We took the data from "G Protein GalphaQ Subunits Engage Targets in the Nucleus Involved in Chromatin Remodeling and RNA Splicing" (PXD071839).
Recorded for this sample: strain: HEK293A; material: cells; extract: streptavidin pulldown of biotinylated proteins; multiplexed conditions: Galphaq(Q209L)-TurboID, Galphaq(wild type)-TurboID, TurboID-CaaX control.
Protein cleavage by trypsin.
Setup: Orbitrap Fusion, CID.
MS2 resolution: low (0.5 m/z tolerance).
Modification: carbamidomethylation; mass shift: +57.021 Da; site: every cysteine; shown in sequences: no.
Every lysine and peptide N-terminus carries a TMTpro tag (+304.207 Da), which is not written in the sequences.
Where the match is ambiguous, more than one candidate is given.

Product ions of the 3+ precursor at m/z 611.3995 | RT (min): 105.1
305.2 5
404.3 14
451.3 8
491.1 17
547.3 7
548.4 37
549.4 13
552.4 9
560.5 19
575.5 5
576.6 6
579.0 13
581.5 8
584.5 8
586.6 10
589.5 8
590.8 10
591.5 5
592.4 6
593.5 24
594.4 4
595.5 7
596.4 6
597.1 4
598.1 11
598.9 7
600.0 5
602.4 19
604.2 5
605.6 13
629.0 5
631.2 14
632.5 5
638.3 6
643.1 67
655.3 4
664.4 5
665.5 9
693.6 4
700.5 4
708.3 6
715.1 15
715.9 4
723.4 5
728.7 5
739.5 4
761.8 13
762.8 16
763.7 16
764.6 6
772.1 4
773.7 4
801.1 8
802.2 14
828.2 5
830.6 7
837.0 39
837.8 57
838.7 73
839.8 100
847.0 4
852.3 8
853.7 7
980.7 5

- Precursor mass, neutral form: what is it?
  The neutral mass is 1831.177 Da, from (m/z − 1.00728) × 3.

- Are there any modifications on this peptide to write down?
  None.

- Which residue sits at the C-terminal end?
  The residue is lysine (K).

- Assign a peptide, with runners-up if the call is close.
  VSFTIKPK
Confidence in the match: 99%

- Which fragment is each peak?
  - b1, 404.3
- y1, 451.3
- y3^2 or b2, 491.1
- y2, 548.4
- y2 M+1, 549.4
- y5^2, 598.1
- precursor-18^3, 605.6
- b3, 638.3
- b6^2, 643.1
- y7^2, 715.1
- b4, 739.5
- y3, 980.7

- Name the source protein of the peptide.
  ATP-binding cassette sub-family C member 5 (ABCC5, O15440), residues 1213 to 1220.

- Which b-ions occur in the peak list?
  b1, b3, b4 and b6.

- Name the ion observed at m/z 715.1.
  The ion observed at m/z 715.1 is y7^2. It represents the last 7 residues (SFTIKPK), charge 2+.